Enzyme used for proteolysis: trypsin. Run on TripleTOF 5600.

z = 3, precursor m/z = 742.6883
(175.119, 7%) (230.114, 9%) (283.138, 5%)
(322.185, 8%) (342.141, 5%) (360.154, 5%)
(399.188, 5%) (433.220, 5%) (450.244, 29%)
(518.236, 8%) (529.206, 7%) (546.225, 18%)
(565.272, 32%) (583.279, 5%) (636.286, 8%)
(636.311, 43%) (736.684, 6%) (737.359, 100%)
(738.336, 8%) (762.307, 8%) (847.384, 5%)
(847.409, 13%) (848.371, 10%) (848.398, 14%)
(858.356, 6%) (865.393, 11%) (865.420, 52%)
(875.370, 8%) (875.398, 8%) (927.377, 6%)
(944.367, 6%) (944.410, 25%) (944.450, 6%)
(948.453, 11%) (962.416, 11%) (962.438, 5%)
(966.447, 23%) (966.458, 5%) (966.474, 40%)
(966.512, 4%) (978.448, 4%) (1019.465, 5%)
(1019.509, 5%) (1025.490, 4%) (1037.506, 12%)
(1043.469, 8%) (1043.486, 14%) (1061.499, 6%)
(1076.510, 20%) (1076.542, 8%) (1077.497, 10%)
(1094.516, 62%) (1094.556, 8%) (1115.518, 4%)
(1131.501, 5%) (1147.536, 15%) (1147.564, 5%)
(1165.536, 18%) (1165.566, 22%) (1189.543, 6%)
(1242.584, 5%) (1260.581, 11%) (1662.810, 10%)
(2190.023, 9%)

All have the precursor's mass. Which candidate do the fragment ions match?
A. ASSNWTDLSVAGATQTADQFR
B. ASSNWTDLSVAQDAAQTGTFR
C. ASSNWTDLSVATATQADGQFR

A
b and y ions matched: 22 for A, 13 for B and 12 for C.

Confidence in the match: 99%
Assignments:
175.119 → y1
230.114 → int. TQ
283.138 → y4++
322.185 → y2
342.141 → b4-H2O
360.154 → b4
433.220 → y7++
450.244 → y3
518.236 → a5
529.206 → b5-NH3
546.225 → b5
565.272 → y4
583.279 → y11++
636.311 → y5
736.684 → precursor-H2O+++
737.359 → y6
762.307 → b7
847.409 → y7-H2O
848.398 → y7-NH3
858.356 → b8-NH3
865.420 → y7
875.398 → b8
944.410 → b9-H2O
948.453 → y8-H2O
962.416 → b9
966.458 → y8
1019.509 → y9-H2O
1025.490 → y19-H2O++
1037.506 → y9
1043.486 → b10-H2O
1061.499 → b10
1076.510 → y10-H2O
1077.497 → y10-NH3
1094.516 → y10
1115.518 → b11-NH3
1147.536 → y11-H2O
1165.566 → y11
1189.543 → b12
1242.584 → b13-H2O
1260.581 → b13
1662.810 → y16-H2O